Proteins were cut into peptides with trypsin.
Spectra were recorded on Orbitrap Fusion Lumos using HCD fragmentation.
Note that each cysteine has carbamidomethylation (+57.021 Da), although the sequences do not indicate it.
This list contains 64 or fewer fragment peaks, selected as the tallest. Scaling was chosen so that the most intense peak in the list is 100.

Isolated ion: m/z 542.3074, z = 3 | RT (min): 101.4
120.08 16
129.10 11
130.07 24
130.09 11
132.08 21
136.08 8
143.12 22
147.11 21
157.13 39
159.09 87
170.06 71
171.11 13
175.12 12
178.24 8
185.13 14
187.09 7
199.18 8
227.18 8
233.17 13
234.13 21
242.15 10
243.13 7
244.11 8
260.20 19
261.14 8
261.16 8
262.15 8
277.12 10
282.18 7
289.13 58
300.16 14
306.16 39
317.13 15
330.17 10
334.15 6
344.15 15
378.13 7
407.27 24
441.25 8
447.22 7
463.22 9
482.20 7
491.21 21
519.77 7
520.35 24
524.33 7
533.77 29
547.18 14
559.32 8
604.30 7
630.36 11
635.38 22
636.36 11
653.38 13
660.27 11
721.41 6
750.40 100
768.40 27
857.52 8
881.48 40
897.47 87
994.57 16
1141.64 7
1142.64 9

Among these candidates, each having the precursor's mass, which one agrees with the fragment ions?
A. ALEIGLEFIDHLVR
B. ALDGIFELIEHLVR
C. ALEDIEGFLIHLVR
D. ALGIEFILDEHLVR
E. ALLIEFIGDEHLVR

D, sequence ALGIEFILDEHLVR.

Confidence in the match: confident
Peak labels:
881.48: y7
157.13: a2
768.40: y6
994.57: y8
120.08: F immonium
300.16: GIE internal
185.13: b2
653.38: y5
175.12: y1
242.15: b3
1142.64: y9 M+1
857.52: b8
441.25: y7^2+
1141.64: y9
524.33: y4
447.22: GIEF internal